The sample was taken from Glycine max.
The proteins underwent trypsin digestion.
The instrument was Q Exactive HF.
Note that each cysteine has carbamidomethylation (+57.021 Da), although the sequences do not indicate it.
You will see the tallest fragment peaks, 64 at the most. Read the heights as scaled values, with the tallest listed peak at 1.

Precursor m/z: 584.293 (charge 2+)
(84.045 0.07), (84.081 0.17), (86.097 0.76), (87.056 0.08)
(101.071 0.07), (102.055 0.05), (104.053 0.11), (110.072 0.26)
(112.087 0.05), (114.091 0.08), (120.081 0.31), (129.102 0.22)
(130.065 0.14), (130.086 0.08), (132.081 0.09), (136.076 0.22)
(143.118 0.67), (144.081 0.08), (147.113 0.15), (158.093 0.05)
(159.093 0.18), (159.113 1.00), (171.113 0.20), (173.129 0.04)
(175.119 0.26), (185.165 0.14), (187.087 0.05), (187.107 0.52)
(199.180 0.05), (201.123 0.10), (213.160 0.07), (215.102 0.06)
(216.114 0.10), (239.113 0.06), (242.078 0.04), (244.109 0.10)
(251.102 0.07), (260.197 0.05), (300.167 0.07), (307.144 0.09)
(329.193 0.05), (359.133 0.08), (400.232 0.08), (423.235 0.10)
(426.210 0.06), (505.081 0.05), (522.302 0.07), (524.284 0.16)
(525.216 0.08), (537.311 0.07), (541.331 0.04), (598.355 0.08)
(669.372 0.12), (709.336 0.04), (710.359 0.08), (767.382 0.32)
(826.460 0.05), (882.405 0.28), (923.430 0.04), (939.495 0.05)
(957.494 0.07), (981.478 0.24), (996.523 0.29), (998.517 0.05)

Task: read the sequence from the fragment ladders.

Neutral precursor mass: 1166.571 Da, from m/z 584.293 at charge 2+.

y series, read from the C-terminus, beginning at water plus a proton (19.018):
y1 175.119: +156.101 = R
y3 423.235: +248.116 = a gap that may be F + T (this step gives no order)
y4 524.284: +101.049 = T
y5 710.359: +186.075 = W
y6 767.382: +57.023 = G
y7 882.405: +115.023 = D
y8 981.478: +99.073 = V
MH+ exceeds the last y ion by 186.10, corresponding to a gap that may be S + V (this step gives no order)

Partial sequence: <gap 186.10>VDGWT<gap 248.116>R.

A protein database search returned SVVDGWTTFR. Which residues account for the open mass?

SV weighs 186.100, for the gap of 186.10.
TF weighs 248.116, for the gap of 248.116.
Peptide mass: 1166.572 Da (calculated).

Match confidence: 99%
Annotated peaks: 112.09 immonium R-NH3, 120.08 immonium F, 158.09 y1-NH3, 159.09 immonium W, 159.11 a2, 175.12 y1, 187.11 b2, 359.13 int. DGW, 423.24 y3, 524.28 y4, 710.36 y5, 767.38 y6, 882.41 y7, 981.48 y8